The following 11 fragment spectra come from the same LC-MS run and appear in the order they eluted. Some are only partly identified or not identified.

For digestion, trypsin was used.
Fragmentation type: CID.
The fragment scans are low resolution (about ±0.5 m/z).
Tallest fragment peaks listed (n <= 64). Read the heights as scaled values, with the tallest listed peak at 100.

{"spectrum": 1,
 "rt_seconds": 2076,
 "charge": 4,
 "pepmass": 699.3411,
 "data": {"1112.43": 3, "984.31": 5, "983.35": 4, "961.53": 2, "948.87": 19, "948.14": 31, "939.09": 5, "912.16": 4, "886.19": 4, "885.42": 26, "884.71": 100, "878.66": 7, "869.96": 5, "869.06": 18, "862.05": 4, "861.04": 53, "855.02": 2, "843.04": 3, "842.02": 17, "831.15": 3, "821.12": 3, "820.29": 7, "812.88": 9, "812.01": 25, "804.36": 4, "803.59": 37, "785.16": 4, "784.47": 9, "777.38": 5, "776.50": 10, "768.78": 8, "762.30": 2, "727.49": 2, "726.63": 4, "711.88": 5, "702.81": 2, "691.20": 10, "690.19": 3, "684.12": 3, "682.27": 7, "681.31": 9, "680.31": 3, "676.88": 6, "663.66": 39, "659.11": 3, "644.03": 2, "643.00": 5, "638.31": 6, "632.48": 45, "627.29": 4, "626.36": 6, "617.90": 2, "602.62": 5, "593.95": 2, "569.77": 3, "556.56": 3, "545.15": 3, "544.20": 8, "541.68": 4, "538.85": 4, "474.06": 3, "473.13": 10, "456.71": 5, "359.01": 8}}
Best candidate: no reliable match
Observed mass: 2793.335 Da

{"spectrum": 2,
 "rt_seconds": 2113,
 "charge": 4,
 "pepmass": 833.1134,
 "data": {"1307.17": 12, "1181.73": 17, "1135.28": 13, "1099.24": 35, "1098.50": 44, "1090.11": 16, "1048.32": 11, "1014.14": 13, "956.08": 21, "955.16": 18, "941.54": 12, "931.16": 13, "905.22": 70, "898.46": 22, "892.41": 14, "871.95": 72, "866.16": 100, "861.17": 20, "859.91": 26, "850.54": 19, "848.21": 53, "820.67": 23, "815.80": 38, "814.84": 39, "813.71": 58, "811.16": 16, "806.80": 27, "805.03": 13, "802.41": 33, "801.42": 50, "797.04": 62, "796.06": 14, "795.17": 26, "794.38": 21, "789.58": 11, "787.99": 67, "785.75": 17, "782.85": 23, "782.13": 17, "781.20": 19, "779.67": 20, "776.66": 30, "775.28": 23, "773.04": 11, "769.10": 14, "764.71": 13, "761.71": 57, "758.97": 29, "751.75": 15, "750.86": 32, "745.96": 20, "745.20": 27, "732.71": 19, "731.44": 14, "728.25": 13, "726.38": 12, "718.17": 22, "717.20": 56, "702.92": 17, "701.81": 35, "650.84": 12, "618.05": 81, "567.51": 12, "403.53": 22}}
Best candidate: HAEQNGPVDGQGDNPGSQAAEHGADTAVPSDGDK as its M+1 isotope (0.35); or HAEQN[+0.9840]GPVDGQGDNPGSQAAEHGADTAVPSDGDK (0.15); or none of these (0.50)
Observed mass: 3328.424 Da (M+1 peak)
Assignments for the first candidate: y6 at 618.05, y7 +V at 717.20, y8 +A at 787.99, y23^2 at 1098.50, y25^3 +GQ at 794.38, b15^2 at 758.97, b22^2 at 1099.24, y20^2 or y30^3 at 955.16, y7 isotope at 718.17

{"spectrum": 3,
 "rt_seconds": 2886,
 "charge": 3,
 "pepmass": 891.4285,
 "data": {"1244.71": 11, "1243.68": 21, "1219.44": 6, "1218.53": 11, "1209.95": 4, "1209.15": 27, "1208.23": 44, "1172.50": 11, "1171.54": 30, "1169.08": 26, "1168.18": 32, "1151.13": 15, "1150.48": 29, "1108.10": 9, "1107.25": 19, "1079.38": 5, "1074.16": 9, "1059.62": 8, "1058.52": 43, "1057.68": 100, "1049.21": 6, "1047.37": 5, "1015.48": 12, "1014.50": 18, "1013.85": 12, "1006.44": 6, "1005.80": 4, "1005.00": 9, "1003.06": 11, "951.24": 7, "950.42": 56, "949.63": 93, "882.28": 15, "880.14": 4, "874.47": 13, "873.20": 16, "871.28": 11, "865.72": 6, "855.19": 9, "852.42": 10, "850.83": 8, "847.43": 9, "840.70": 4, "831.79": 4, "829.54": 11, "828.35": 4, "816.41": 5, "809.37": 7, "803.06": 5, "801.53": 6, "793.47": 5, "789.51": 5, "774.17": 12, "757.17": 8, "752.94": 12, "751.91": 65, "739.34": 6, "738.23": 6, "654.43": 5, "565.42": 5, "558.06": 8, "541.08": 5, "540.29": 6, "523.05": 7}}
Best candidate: NAADSVSEPSESTGPITVKDDVEAPR as its M+1 isotope (0.40); or none of these (0.60)
Observed mass: 2671.264 Da (M+1 peak)
Assignments: y7 at 801.53, y10^2 +TVK at 565.42, y18^2 at 949.63, y19^2 +E at 1013.85, y20^2 +S at 1057.68, y21^2 +V at 1107.25, y22^2 +S at 1150.48, y23^2 +D at 1208.23, y24^2 +A at 1243.68, y24^3 at 829.54, b6 at 558.06, b8 +SE at 774.17, b9 +P at 871.28, b6-H2O at 540.29

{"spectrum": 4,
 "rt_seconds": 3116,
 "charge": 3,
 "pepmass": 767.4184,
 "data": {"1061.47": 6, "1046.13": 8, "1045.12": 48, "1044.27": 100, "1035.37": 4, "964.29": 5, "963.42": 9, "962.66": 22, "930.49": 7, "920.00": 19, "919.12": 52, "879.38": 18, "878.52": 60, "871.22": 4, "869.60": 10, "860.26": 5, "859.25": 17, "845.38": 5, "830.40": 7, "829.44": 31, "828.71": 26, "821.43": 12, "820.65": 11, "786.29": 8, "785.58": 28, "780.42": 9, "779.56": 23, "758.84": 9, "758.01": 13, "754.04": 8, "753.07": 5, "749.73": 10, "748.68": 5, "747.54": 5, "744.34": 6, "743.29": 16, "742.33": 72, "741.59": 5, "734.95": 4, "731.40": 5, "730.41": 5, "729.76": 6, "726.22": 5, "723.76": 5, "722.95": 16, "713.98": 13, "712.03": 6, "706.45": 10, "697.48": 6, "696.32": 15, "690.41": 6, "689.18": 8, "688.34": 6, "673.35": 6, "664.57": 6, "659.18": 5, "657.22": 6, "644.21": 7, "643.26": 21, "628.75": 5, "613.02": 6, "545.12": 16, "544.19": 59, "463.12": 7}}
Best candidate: IVYSPVAGTRPSESIVVPGNTR as its M+1 isotope (0.90)
Matched intensity: 61%
Observed mass: 2299.233 Da (M+1 peak)
Assignments: y5 at 544.19, y6 +V at 643.26, y7 +V at 742.33, y13^2 at 706.45, y15^2 +GT at 785.58, y16^2 +A at 821.43, y18^2 +PV at 919.12, y19^2 +S at 962.66, y20^2 +Y at 1044.27, b4 at 463.12, b6 +PV at 659.18, b7 +A at 730.41, b14^2 at 722.95, b15^2 +I at 779.56, b16^2 +V at 829.44, b17^2 +V at 878.52, b14-H2O^2 at 713.98, b17-H2O^2 at 869.60, y5 isotope at 545.12, y6 isotope at 644.21, y7 isotope at 743.29

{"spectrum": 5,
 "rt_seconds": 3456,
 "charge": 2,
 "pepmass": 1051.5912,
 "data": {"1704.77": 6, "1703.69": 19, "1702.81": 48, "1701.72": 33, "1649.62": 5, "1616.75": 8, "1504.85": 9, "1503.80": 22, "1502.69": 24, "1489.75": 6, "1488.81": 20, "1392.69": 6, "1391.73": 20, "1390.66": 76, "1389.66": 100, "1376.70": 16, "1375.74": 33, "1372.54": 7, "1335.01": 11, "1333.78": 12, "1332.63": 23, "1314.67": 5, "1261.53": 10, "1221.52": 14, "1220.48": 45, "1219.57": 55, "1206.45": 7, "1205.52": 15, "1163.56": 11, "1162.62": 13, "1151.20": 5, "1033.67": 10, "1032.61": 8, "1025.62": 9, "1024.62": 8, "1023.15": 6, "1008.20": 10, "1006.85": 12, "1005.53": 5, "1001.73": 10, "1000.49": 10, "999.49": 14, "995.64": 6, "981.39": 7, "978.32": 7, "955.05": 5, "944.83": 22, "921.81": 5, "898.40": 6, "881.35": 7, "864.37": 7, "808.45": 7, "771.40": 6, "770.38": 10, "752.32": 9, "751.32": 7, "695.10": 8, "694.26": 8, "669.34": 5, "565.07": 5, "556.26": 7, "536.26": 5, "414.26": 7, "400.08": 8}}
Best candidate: VNNASLIGLGYTQTLRPGVK as its M+1 isotope (0.90)
Matched intensity: 66%
Observed mass: 2101.168 Da (M+1 peak)
Assignments: y4 at 400.08, y5 +R at 556.26, y6 +L at 669.34, y7 +T at 770.38, y8 +Q at 898.40, y9 +T at 999.49, y10 +Y at 1162.62, y11 +G at 1219.57, y12 +L at 1332.63, y13 +G at 1389.66, y14 +I at 1502.69, y15^2 +L at 808.45, y16 +S at 1702.81, y18^2 +NA at 944.83, y19^2 +N at 1001.73, b16 at 1701.72, y8-NH3 at 881.35, y9-H2O at 981.39, b7-H2O at 694.26, b8-H2O at 751.32, b9-H2O at 864.37, b8-NH3 or y7-H2O at 752.32, y7 isotope at 771.40, y9 isotope at 1000.49, y10 isotope at 1163.56, y11 isotope at 1220.48, y12 isotope at 1333.78, y13 isotope at 1390.66, y14 isotope at 1503.80, y16 isotope at 1703.69

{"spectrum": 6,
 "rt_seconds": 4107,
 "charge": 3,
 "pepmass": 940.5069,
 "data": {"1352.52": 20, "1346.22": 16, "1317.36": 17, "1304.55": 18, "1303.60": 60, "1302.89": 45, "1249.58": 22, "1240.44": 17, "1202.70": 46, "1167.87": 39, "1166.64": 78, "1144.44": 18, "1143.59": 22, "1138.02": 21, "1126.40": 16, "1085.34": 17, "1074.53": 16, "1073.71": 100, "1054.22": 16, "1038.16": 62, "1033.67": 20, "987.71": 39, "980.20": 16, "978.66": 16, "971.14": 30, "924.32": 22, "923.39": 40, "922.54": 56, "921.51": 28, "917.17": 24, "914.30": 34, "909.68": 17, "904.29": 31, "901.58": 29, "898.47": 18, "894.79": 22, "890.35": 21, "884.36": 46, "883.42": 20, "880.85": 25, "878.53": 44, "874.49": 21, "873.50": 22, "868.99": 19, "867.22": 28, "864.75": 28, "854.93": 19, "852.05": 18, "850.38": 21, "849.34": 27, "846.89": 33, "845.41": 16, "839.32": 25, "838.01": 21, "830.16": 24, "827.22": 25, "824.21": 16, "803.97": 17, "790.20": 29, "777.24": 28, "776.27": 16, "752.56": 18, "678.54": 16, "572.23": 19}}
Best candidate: LTN[+0.9840]SAGEATETLNVIVLDKPGPPTGPVK (0.45); or LTNSAGEATETLN[+0.9840]VIVLDKPGPPTGPVK (0.20); or LTNSAGEATETLNVIVLDKPGPPTGPVK as its M+1 isotope (0.10); or none of these (0.25)
Observed mass: 2818.499 Da
Assignments for the first candidate: y8 at 752.56, y9 +P at 849.34, y19^2 at 987.71, y20^2 +T at 1038.16, y21^2 +A at 1073.71, y22^2 +E at 1138.02, y23^2 +G at 1166.64, b13 at 1303.60, b17^2 at 864.75, b21-H2O^2 at 1054.22, b13 isotope at 1304.55

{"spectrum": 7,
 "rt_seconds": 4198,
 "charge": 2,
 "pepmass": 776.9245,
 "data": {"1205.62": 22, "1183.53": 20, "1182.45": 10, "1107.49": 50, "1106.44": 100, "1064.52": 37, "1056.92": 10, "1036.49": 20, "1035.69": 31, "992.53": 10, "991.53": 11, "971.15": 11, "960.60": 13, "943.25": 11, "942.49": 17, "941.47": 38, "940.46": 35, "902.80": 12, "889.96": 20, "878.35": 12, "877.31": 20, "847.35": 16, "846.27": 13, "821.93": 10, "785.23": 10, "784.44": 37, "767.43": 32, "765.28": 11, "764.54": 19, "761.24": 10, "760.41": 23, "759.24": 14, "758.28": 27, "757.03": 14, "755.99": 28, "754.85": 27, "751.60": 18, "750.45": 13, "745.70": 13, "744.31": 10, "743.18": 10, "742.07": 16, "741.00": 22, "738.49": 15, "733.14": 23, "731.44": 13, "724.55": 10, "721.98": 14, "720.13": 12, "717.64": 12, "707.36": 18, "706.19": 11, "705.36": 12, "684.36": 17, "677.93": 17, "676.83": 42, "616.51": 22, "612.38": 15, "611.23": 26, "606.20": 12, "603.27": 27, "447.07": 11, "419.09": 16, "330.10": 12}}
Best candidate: ISFVNN[+0.9840]VATLQFAK (0.60); or ISFVN[+0.9840]NVATLQFAK (0.35)
Observed mass: 1551.834 Da
Assignments for the first candidate: y5 at 606.20, y6 +T at 707.36, y8 +VA at 877.31, y10 +NN[+0.9840] at 1106.44, y11 +V at 1205.62, y11^2 at 603.27, y12^2 +F at 676.83, b4 at 447.07, b8 at 846.27, y7-H2O at 760.41, b3-H2O at 330.10, b7-NH3 at 758.28, p-H2O^2 at 767.43, b7-NH3 isotope at 759.24, y7-H2O isotope at 761.24, y8 isotope at 878.35, y10 isotope at 1107.49

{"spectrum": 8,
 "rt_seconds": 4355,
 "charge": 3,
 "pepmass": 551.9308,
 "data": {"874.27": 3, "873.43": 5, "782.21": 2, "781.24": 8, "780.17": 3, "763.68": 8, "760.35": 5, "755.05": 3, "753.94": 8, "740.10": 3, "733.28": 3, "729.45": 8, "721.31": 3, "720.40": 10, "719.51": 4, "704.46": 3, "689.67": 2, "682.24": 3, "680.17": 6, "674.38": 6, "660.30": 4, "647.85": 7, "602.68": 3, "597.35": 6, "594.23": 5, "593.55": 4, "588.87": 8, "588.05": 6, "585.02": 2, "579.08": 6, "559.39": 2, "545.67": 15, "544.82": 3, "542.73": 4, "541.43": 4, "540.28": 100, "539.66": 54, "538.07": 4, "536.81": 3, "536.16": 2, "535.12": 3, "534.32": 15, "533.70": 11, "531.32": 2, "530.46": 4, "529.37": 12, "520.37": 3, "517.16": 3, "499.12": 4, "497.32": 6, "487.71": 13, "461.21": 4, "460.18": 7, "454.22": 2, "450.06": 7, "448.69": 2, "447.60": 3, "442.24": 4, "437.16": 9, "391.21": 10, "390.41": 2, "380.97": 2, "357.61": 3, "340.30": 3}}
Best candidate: QFLEELLTTQ[+0.9840]C[+57.0215]DR (0.70); or none of these (0.30)
Observed mass: 1652.771 Da
Assignments: y3 +C[+57.0215]DR at 450.06, y4 +Q[+0.9840] at 579.08, y5 +T at 680.17, y6 +T at 781.24, y6^2 at 391.21, b6 at 760.35, b7 +L at 873.43, b7^2 at 437.16, b8^2 +T at 487.71, b9-H2O^2 at 529.37, y6 isotope at 782.21, b7 isotope at 874.27

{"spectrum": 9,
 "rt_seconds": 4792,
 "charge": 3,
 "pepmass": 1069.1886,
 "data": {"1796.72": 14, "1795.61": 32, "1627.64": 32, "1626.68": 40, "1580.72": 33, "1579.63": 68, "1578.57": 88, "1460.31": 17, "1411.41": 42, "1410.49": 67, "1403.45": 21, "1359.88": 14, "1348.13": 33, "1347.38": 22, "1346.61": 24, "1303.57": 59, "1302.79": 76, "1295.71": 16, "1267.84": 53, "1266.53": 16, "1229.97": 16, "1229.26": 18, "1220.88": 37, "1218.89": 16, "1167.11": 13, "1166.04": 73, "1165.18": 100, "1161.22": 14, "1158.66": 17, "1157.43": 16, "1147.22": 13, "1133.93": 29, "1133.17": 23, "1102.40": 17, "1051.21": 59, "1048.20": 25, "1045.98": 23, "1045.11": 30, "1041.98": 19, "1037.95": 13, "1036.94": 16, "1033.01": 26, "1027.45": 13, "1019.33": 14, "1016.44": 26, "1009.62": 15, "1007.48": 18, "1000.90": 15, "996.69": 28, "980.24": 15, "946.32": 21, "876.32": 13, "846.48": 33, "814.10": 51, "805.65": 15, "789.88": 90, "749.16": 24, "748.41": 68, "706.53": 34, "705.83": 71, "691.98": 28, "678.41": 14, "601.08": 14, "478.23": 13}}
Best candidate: HLDTEVNEVYISLLPAPPDPEEEEEIAR as its M+1 isotope (0.20); or HLDTEVN[+0.9840]EVYISLLPAPPDPEEEEEIAR (0.20); or none of these (0.60)
Observed mass: 3204.544 Da (M+1 peak)
Assignments for the first candidate: y12 at 1410.49, y12^2 at 705.83, y14 +PA at 1578.57, y14^2 at 789.88, y15^2 +L at 846.48, y20^2 at 1133.93, b10^2 at 601.08, b14 at 1626.68, b14^2 at 814.10, b21^2 at 1165.18, b22^2 +E at 1229.97, b9-H2O at 1019.33, y17^2 or b17^2 at 946.32, y12 isotope at 1411.41, y14 isotope at 1579.63, b14 isotope at 1627.64

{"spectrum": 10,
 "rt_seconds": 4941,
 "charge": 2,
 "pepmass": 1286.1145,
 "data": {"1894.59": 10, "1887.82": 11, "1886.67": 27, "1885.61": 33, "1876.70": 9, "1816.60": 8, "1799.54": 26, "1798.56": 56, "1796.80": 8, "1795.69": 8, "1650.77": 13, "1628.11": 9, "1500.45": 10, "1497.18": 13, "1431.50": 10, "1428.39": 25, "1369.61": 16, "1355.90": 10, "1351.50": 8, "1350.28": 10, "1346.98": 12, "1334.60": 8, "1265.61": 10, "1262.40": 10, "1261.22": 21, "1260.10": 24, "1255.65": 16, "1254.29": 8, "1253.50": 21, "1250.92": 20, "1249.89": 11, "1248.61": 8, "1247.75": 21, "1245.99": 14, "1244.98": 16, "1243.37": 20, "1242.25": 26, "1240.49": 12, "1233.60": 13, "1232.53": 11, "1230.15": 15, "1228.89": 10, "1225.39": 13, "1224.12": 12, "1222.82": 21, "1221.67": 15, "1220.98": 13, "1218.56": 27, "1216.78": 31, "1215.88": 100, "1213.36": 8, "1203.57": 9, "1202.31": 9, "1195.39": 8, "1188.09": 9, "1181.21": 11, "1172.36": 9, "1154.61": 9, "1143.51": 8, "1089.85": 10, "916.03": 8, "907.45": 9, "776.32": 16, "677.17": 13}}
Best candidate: LMLQSISPSDAGEYTAMVGQLECK (0.85); or none of these (0.15)
Matched intensity: 30%
Observed mass: 2570.214 Da
Assignments: y6 at 677.17, y7 +V at 776.32, y8 +M at 907.45, y11 +YTA at 1242.25, y13 +GE at 1428.39, y17 at 1798.56, y18 +S at 1885.61, b11 at 1143.51, b17 at 1795.69, b18 +V at 1894.59, y11-NH3 at 1225.39, b18-H2O at 1876.70, y11 isotope at 1243.37, b17 isotope at 1796.80, y17 isotope at 1799.54, y18 isotope at 1886.67

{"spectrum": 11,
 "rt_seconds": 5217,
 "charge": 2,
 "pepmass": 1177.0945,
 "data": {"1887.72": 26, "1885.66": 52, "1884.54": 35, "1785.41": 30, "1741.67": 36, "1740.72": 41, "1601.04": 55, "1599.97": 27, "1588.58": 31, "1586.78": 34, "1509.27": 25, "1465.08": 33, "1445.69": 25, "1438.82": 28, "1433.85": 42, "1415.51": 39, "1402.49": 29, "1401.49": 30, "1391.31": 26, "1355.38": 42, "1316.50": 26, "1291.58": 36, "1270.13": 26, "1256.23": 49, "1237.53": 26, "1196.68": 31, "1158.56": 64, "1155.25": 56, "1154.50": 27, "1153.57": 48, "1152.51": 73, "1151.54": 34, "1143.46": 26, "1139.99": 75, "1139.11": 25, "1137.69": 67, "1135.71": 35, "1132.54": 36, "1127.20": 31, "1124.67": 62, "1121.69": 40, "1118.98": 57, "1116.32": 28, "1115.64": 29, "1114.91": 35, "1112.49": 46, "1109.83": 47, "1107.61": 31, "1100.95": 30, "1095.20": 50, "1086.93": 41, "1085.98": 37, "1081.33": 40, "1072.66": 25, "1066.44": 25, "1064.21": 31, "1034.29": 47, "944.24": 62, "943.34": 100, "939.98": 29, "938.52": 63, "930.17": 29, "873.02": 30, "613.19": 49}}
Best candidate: AILGLPN[+0.9840]SVEEMC[+57.0215]PDIPVLER (0.55); or none of these (0.45)
Observed mass: 2352.174 Da
Assignments: y5 at 613.19, y8 +PDI at 938.52, y13 at 1586.78, y16 +PN[+0.9840]S at 1885.66, y16^2 at 943.34, b11 at 1124.67, b13 +MC[+57.0215] at 1415.51, b16 +PDI at 1740.72, b12-H2O at 1237.53, b16 isotope at 1741.67